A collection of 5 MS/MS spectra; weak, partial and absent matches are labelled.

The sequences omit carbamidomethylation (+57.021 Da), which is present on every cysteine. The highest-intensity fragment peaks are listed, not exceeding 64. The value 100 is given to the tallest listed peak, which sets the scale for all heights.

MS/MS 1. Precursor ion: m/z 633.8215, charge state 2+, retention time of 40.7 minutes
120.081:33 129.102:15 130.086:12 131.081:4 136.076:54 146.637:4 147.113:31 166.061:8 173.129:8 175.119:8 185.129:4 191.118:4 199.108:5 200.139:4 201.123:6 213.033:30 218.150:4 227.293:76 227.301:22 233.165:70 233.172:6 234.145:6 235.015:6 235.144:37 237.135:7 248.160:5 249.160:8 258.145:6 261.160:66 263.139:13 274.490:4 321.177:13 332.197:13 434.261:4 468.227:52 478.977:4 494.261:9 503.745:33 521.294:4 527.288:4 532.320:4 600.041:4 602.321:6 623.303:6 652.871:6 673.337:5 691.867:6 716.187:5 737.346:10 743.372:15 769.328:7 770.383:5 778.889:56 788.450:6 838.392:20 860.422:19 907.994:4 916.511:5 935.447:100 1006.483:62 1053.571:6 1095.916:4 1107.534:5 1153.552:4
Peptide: LFAPTNEAFEK (99%)
Assignments: {"Imm-F": 120.081, "y1-H2O": 129.102, "y1-NH3": 130.086, "y1": 147.113, "internal-PT": 199.108, "a2": 233.165, "y2-H2O": 258.145, "b2": 261.160, "b3": 332.197, "y8(2+)": 468.227, "y4": 494.261, "y9(2+)": 503.745, "y5": 623.303, "y6": 737.346, "y7": 838.392, "y8": 935.447, "y9": 1006.483, "y10": 1153.552}

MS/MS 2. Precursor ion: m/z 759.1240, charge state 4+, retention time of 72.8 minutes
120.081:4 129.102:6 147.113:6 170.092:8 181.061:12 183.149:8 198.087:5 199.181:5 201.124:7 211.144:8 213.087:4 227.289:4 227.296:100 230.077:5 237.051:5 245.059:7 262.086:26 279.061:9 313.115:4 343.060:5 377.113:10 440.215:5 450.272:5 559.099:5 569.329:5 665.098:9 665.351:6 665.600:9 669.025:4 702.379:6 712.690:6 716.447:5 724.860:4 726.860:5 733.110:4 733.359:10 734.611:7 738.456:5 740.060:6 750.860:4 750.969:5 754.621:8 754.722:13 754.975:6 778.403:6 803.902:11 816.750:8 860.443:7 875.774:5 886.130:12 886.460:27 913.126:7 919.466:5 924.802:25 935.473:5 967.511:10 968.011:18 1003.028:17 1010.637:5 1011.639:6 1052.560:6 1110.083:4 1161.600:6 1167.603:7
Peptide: NM[+15.9949]DPLNDNVATLLHQSSDRFVAELW[+3.9949]K (40%)
Assignments: {"Imm-F": 120.081, "y1-H2O": 129.102, "y1": 147.113, "b2-CH4SO": 198.087, "b2-NH3": 245.059, "b2": 262.086, "b3-CH4SO": 313.115, "b3": 377.113, "internal-DPLN": 440.215, "y3": 450.272, "y23(4+)": 665.098, "y23(4+) isotope": 665.351, "y23(4+) 2nd isotope": 665.600, "y17(3+)": 669.025, "y12-NH3(2+)": 726.860, "y19(3+)": 740.060, "prec-H2O(4+)": 754.621, "y20(3+)": 778.403, "y13(2+)": 803.902, "y14(2+)": 860.443, "y23(3+)": 886.460, "y24(3+)": 924.802, "y16(2+)": 967.511, "y16(2+) isotope": 968.011, "y17(2+)": 1003.028, "y18(2+)": 1052.560}

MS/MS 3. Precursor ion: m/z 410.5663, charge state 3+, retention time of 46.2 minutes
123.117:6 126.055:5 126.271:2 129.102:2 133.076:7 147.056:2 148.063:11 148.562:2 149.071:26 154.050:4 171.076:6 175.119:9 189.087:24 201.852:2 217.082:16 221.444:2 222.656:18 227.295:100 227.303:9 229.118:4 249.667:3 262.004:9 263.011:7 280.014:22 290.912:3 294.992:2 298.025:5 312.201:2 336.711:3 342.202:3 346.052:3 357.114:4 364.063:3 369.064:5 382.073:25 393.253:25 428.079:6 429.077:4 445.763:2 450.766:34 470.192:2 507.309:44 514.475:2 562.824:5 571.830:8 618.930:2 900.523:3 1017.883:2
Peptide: SEIDLLN[+0.9840]IRR (90%)
Assignments: {"y1": 175.119, "a2": 189.087, "b2": 217.082, "y3(2+)": 222.656, "y5(2+)": 336.711, "internal-IDL": 342.202, "y6(2+)": 393.253, "y7(2+)": 450.766, "y8(2+)": 507.309, "y9-H2O(2+)": 562.824, "y9(2+)": 571.830, "y7": 900.523}

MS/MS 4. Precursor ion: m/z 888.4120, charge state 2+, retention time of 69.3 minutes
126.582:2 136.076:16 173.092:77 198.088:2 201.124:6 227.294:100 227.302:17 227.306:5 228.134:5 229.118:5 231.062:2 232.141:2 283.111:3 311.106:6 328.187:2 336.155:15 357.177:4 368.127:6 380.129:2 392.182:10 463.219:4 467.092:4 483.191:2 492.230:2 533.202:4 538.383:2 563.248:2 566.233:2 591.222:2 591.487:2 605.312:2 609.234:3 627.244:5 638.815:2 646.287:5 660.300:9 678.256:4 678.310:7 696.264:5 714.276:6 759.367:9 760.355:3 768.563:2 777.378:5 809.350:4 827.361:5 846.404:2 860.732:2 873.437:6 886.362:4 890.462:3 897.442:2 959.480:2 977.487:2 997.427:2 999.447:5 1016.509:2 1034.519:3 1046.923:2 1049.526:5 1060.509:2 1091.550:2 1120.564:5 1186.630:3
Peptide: DLYANTVLSGGTTM[+15.9949]YPG (99%)
Assignments: {"Imm-Y": 136.076, "y2": 173.092, "a2": 201.124, "b2": 229.118, "internal-M[+15.9949]Y-CO": 283.111, "internal-M[+15.9949]Y": 311.106, "y3": 336.155, "b3": 392.182, "b4": 463.219, "y4": 483.191, "y5-H2O": 566.233, "b6-H2O": 660.300, "b6": 678.310, "b7-H2O": 759.367, "b7-NH3": 760.355, "b7": 777.378, "b8-NH3": 873.437, "y9": 886.362, "b8": 890.462, "b9-H2O": 959.480, "b9": 977.487, "y10": 999.447, "b10-H2O": 1016.509, "b10": 1034.519}

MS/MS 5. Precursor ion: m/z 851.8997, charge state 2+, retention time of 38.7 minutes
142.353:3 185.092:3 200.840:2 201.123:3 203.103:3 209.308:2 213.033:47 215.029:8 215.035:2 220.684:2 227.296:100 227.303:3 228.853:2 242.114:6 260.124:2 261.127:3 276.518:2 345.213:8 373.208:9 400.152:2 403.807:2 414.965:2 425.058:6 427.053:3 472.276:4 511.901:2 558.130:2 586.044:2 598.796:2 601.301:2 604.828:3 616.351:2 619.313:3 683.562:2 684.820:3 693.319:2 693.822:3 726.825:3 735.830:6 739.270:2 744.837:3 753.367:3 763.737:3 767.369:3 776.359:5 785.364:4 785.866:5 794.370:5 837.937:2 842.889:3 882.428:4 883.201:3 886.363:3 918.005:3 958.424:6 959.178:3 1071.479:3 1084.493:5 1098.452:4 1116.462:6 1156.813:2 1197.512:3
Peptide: TTGIVM[+15.9949]DSGDGVTHTVP (99%)
Assignments: {"b2-H2O": 185.092, "b2": 203.103, "b3-H2O": 242.114, "b3": 260.124, "a4": 345.213, "b4": 373.208, "b5": 472.276, "b6-H2O": 601.301, "b6": 619.313, "b15-H2O(2+)": 735.830, "b15(2+)": 744.837, "b16-H2O(2+)": 785.364, "b16-H2O(2+) isotope": 785.866, "b16(2+)": 794.370, "prec-H2O(2+)": 842.889, "y9": 882.428, "y11": 1084.493}

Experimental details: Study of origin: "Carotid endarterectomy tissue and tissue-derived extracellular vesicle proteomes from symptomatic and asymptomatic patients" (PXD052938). Taxonomy: Homo sapiens. Proteolysis: trypsin. These are HCD spectra acquired on Orbitrap Exploris 480.